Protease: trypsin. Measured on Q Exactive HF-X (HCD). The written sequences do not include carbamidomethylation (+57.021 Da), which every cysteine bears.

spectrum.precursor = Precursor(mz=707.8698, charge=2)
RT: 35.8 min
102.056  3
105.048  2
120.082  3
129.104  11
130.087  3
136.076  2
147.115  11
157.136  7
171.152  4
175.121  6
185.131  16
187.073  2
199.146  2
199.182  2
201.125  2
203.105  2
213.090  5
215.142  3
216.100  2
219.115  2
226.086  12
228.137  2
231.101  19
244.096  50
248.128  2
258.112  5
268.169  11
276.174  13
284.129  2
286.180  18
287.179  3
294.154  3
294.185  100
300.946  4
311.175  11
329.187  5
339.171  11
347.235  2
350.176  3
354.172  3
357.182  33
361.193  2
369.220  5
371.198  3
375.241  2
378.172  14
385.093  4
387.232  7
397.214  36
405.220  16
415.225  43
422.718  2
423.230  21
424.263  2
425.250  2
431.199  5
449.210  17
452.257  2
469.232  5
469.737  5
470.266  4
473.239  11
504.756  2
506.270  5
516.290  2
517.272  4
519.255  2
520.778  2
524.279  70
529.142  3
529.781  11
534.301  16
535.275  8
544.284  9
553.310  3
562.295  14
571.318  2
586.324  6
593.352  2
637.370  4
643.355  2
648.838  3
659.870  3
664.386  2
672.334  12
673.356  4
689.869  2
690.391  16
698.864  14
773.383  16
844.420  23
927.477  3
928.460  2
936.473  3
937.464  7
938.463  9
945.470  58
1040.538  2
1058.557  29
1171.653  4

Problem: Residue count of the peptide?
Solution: Length: 12 residues.

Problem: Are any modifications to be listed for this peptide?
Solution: Nope.

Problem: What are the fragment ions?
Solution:
175.121	y1
276.174	y2
375.241	y3
535.275	y4
672.334	y5
773.383	y6
844.420	y7
422.718	y7^2+
945.470	y8
473.239	y8^2+
1058.557	y9
529.781	y9^2+
586.324	y10^2+
244.096	b2
357.182	b3
470.266	b4
571.318	b5
1040.538	y9-H2O
520.778	y9-H2O^2+
226.086	b2-H2O
339.171	b3-H2O
452.257	b4-H2O
553.310	b5-H2O
102.056	a1
216.100	a2
329.187	a3
698.864	precursor-H2O^2+
268.169	internal-ITA-H2O
286.180	internal-ITA
387.232	internal-ITAT

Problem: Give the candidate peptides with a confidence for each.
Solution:
- ENIITATHCVTR: firm

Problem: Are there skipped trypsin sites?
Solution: No, none.